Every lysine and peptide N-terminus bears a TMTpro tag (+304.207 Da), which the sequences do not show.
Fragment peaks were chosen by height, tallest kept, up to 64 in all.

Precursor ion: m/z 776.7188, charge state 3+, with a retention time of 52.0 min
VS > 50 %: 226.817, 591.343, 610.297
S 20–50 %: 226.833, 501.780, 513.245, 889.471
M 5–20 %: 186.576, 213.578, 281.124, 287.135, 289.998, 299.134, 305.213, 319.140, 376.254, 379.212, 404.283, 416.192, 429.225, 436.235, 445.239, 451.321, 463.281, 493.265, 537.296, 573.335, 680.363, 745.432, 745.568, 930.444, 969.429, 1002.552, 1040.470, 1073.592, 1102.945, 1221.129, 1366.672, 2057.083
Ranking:
* ASQPSNIASQAEETPPPHY [high]
PTMs: only the fixed ones
Elemental formula: C95[13C]7H155N25[15N]2O35
Monoisotopic mass: 2327.1354 Da
Precursor error: -0.4 ppm
Bond coverage: 12 of 18
Ion assignments: {"y5": 610.297, "b3": 591.343, "y4": 513.245, "b6": 889.471, "b7": 1002.552, "y3": 416.192, "b3-H2O": 573.335, "internal-PSN": 299.134, "y9": 1040.470, "b1": 376.254, "y2": 319.140, "internal-PSN-H2O": 281.124, "b8": 1073.592, "y8": 969.429, "internal-PPPH": 429.225, "b2": 463.281, "cleaved tag": 305.213, "internal-ASQ": 287.135}

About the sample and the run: Peptides were produced with trypsin as the protease. The peptides were measured on Orbitrap Fusion Lumos.